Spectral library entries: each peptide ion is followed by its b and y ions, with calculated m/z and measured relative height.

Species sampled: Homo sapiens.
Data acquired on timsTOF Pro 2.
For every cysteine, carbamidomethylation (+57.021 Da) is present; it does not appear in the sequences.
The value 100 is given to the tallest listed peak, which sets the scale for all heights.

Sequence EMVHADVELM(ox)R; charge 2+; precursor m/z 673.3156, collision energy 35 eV
497.218:100 = b4
849.413:54 = y7
911.393:34 = b8
986.472:47 = y8
1024.477:33 = b9

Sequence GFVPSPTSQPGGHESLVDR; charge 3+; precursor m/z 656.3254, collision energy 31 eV
304.166:26 = b3
389.214:14 = y3
428.220:23 = y7++
533.767:28 = y10++
585.303:30 = b6
589.330:15 = y5
641.313:30 = y12++
718.373:19 = y6
740.363:34 = y14++
783.879:23 = y15++
789.881:25 = b16++
832.405:100 = y16++
855.432:13 = y7
881.940:21 = y17++
912.453:39 = y8
969.475:14 = y9
1066.528:26 = y10
1194.586:17 = y11
1281.618:18 = y12
1382.666:19 = y13

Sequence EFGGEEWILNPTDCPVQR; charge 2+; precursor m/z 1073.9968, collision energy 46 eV
649.246:89 = b6
659.329:100 = y5
774.356:56 = y6
835.326:20 = b7
948.410:60 = b8
972.457:41 = y8
1061.494:56 = b9
1086.500:53 = y9
1199.584:53 = y10

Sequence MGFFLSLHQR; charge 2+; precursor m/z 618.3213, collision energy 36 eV
303.178:13 = y2
336.138:16 = b3
440.236:7 = y3
483.206:5 = b4
553.320:9 = y4
596.290:15 = b5
640.353:100 = y5
683.322:7 = b6
753.437:6 = y6
796.406:3 = b7
900.505:14 = y7
933.465:11 = b8
1047.573:7 = y8
1104.595:8 = y9

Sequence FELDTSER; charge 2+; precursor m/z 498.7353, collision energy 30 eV
277.118:15 = b2
390.202:26 = b3
391.194:26 = y3
492.241:26 = y4
505.229:26 = b4
607.268:78 = y5
720.352:100 = y6
849.395:39 = y7

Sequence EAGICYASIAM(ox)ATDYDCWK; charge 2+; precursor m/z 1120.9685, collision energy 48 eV
371.193:70 = b4
493.223:80 = y3
531.223:70 = b5
608.250:100 = y4
694.286:38 = b6
765.324:62 = b7
771.313:66 = y5
852.356:63 = b8
886.340:51 = y6
965.440:45 = b9
987.388:50 = y7
1036.477:60 = b10
1058.425:66 = y8
1183.512:63 = b11
1205.460:26 = y9
1276.497:87 = y10
1470.624:11 = b14
1476.613:72 = y12
1547.651:71 = y13

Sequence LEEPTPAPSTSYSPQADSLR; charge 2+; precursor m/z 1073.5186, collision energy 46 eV
469.229:73 = b4
570.277:100 = b5
738.367:59 = b7
786.410:87 = y7
835.420:77 = b8
873.442:33 = y8
922.452:90 = b9
1023.499:13 = b10
1408.670:56 = y13
1457.679:13 = b14
1576.760:37 = y15

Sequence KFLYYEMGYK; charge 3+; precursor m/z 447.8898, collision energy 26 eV
276.171:21 = b2
310.176:61 = y2
367.198:77 = y3
389.255:57 = b3
498.238:91 = y4
552.318:62 = b4
627.281:100 = y5
715.381:46 = b5
790.344:30 = y6
844.424:62 = b6
953.407:27 = y7
975.464:19 = b7
1213.560:4 = y9

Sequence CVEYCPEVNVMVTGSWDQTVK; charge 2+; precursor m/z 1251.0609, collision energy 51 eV
389.149:100 = b3
475.287:55 = y4
552.212:47 = b4
590.314:69 = y5
712.243:47 = b5
776.394:16 = y6
920.447:66 = y8
938.338:39 = b7
1021.495:15 = y9
1037.407:59 = b8
1120.563:49 = y10
1151.450:27 = b9
1250.518:35 = b10
1251.604:66 = y11
1381.558:14 = b11

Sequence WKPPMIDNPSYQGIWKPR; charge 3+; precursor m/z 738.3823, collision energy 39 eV
272.172:26 = y2
315.182:26 = b2
400.267:20 = y3
412.234:28 = b3
442.759:49 = y7++
524.290:13 = y8++
567.806:32 = y9++
586.346:65 = y4
616.333:34 = y10++
640.328:14 = b5
665.318:20 = b11++
673.354:25 = y11++
699.430:17 = y5
729.348:21 = b12++
756.452:24 = y6
787.410:16 = y13++
814.401:16 = b14++
852.930:15 = y14++
868.439:24 = b7
884.510:25 = y7
901.456:25 = y15++
949.983:100 = y16++
971.488:16 = b16++
982.482:10 = b8
1047.573:37 = y8
1134.605:7 = y9
1231.658:21 = y10
1345.701:13 = y11
1460.728:7 = y12

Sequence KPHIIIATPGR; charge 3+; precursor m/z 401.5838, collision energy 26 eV
251.143:61 = y5++
329.193:36 = y3
363.214:76 = b3
364.227:57 = y7++
430.241:100 = y4
476.298:34 = b4
501.278:29 = y5
589.382:80 = b5
614.362:97 = y6
702.466:36 = b6
727.446:36 = y7
773.503:58 = b7
840.530:47 = y8
874.551:66 = b8
977.589:5 = y9

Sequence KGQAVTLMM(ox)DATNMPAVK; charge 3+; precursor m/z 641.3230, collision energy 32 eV
414.271:52 = y4
484.288:52 = b5
545.312:76 = y5
546.265:63 = b10++
547.254:100 = y10++
585.336:69 = b6
659.354:66 = y6
698.420:38 = b7
754.849:95 = b14++
760.402:17 = y7
829.460:60 = b8
831.439:40 = y8
946.466:7 = y9
1093.502:39 = y10

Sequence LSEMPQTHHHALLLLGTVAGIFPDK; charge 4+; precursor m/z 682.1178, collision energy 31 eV
359.193:71 = y3
461.206:58 = b4
619.345:8 = y5
635.293:100 = b11++
691.835:75 = b12++
747.404:40 = y7
846.472:25 = y8
940.496:48 = b17++
947.520:47 = y9
990.030:29 = b18++
1054.059:63 = b20++

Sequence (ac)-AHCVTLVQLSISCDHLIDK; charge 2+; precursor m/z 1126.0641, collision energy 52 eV
375.224:100 = y3
411.145:28 = b3
510.213:60 = b4
611.261:75 = b5
625.367:95 = y5
724.345:56 = b6
823.413:89 = b7
900.424:50 = y7
951.472:50 = b8
987.456:49 = y8
1064.556:9 = b9
1151.588:45 = b10
1187.573:48 = y10
1300.657:80 = y11
1428.715:26 = y12